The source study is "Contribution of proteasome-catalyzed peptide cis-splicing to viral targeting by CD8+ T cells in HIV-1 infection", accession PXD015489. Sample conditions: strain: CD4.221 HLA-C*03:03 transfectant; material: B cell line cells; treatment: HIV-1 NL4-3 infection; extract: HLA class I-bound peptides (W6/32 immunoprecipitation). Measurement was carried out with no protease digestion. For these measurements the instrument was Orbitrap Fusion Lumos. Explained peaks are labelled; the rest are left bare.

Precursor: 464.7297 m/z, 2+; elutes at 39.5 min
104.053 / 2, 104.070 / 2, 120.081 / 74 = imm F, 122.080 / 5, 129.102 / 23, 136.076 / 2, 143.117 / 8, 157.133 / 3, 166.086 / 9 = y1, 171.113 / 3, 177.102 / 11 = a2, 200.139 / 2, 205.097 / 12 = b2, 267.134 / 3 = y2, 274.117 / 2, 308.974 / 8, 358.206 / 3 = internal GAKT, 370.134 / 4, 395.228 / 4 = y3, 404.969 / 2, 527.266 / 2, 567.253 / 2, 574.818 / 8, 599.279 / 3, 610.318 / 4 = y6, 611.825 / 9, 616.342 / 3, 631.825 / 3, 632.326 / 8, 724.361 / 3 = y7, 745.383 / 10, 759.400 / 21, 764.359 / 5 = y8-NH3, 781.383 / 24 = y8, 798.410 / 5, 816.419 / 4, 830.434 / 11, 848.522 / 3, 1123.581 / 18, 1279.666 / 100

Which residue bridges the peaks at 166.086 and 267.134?
The spacing comes out at 101.048. That corresponds to threonine (T), residue mass 101.048.

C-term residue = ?
Residue: phenylalanine (F).

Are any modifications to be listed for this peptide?
Negative.

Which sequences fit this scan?
FGNSGAKTF
Match probability: 99%
Next best: nothing close
Probably mixed in: LAEGSPRSL/2 at m/z 465.26, with y6 616.342, y7 745.383, b8 798.410, y8 816.419